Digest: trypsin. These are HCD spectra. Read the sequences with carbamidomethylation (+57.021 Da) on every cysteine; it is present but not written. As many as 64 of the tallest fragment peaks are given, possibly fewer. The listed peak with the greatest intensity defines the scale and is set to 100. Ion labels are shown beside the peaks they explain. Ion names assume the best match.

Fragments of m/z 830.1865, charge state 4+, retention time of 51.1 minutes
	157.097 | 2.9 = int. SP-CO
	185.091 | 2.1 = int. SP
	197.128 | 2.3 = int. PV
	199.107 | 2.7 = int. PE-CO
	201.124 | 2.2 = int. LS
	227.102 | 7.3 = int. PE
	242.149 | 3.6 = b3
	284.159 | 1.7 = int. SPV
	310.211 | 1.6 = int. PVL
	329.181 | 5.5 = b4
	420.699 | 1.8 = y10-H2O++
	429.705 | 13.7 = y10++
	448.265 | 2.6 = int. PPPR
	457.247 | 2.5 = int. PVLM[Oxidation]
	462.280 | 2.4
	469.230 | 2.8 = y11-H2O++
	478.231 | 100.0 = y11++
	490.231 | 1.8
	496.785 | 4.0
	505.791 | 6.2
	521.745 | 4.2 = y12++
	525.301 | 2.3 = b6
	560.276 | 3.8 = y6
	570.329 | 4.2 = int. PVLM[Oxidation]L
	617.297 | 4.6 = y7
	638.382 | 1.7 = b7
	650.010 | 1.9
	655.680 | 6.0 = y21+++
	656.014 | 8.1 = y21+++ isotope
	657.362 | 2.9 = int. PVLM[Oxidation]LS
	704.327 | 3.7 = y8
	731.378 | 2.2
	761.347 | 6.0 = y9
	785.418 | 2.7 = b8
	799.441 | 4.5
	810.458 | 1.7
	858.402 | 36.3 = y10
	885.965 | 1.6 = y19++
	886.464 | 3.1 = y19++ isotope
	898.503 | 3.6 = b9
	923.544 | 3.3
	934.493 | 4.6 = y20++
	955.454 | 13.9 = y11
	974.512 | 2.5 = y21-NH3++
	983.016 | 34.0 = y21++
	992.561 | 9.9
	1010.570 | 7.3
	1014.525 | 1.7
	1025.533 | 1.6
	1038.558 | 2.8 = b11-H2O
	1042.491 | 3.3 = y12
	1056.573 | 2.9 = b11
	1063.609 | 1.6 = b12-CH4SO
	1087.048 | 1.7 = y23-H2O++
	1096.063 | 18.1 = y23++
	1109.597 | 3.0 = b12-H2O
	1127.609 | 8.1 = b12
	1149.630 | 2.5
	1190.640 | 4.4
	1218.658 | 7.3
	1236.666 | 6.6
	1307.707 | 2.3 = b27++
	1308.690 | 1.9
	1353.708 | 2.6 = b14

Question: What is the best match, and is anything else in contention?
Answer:
* GALSPVLM[Oxidation]LSAAPEPPPRPPPALSPPGSGPGSGSR | 99%

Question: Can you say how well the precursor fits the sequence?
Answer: Calculation gives m/z 830.1882, hence an error of -2.1 ppm.

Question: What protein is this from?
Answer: Tetratricopeptide repeat protein 9B (TTC9B, Q8N6N2), residues 4 to 38.

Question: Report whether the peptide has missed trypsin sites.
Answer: No, none.

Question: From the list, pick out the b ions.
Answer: b3, b4, b6, b7, b8, b9, b11, b12, b14 and b27.